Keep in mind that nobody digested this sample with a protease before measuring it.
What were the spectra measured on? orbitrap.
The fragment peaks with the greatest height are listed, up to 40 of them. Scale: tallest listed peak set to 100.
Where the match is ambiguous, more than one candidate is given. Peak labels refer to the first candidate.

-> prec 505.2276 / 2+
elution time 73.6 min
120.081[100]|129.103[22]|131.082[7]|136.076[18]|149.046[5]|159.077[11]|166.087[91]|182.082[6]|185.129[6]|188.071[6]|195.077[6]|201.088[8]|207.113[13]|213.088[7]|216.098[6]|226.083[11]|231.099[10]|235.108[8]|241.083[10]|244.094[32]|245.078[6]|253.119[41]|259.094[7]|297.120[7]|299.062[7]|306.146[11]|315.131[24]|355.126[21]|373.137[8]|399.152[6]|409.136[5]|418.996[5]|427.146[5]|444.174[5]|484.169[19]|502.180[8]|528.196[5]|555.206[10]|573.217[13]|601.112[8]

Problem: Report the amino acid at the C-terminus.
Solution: The residue is phenylalanine (F).

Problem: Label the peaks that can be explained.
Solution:
166.087 → y1 +F
253.119 → y2 +S
259.094 → b2 +EE
373.137 → b3 +N
502.180 → b4 +E
573.217 → b5 +A
235.108 → y2-H2O
306.146 → y3-H2O
241.083 → b2-H2O
355.126 → b3-H2O
484.169 → b4-H2O
555.206 → b5-H2O
231.099 → a2
131.082 → int(AS-CO)
159.077 → int(AS)
185.129 → int(AI)
201.088 → int(EA)
216.098 → int(EN-CO)
226.083 → int(EN-H2O)
244.094 → int(EN)
297.120 → int(NEA-H2O)
315.131 → int(NEA)
444.174 → int(ENEA)
120.081 → imm. F

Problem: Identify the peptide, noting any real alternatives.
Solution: {"EENEAIASF": 0.99}